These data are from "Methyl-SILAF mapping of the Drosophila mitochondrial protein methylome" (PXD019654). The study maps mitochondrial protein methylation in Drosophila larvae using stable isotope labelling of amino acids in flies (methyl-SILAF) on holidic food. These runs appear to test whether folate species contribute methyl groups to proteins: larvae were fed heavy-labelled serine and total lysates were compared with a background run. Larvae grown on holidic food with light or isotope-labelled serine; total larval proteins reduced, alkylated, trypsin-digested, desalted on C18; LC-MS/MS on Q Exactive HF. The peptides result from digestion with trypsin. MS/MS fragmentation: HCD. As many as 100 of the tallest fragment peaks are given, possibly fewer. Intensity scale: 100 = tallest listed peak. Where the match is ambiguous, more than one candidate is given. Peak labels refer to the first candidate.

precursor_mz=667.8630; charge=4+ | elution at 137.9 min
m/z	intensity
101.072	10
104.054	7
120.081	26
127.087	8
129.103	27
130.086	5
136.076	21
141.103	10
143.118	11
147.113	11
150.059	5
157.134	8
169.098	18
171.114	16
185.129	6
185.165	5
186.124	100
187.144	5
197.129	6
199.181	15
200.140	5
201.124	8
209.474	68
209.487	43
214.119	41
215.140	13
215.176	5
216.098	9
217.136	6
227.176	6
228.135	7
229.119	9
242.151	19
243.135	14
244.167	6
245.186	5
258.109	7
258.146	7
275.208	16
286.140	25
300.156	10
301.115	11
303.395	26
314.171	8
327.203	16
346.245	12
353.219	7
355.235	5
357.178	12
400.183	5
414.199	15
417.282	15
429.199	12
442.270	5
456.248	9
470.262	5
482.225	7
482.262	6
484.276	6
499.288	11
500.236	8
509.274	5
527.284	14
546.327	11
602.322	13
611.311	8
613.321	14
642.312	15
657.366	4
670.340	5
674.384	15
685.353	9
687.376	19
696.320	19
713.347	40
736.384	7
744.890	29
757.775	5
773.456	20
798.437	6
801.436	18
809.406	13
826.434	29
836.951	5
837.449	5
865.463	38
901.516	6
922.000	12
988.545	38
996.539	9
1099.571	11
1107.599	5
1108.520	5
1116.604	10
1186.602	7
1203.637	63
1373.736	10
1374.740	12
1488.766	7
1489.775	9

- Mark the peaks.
  y1 +K 147.113, y2 +K 275.208, y3 +A 346.245, y4 +A 417.282, y5 +E 546.327, y6 +Q 674.384, y7 +V 773.456, y8 +Q 901.516, y9 +S 988.545, y10 +Q 1116.604, y11 +S 1203.637, y11(2+) 602.322, y13 +GI 1373.736, y13(2+) 687.376, y14 +D 1488.766, y14(2+) 744.890, y15(2+) +I 801.436, y16(2+) +A 836.951, y17(2+) +G 865.463, y18(2+) +L 922.000, b2 +NV 214.119, b3 +L 327.203, b4 +E 456.248, b5 +A 527.284, b6 +D 642.312, b7 +A 713.347, b8 +L 826.434, b10 +LG 996.539, y1-18 129.103, y1-17 130.086, y10-17 1099.571, y11-17 1186.602, y14-17(2+) 736.384, b5-18 509.274, b7-17 696.320, b8-17 809.406, a2 186.124, a5 499.288, a7 685.353, a8 798.437, LG-28 internal 143.118, AL-28 internal 157.134, LG internal 171.114, AL internal 185.129, LL-28 internal 199.181, AK internal 200.140, IS internal 201.124, LE-28 internal 215.140, SQ internal 216.098, LL internal 227.176, QV internal 228.135, ID internal 229.119, LGA internal 242.151, LE internal 243.135, QE internal 258.109, GIS internal 258.146, IDG internal 286.140, DAL internal 300.156, LEA internal 314.171, ALLG internal 355.235, VQE internal 357.178, QEAA internal 400.183, LEAD internal 429.199, imm. Q 101.072, y16(2+)+i 837.449, y13+i 1374.740, y14+i 1489.775

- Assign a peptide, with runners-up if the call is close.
  NVLEADALLGAIDGISQSQVQEAAKK 0.99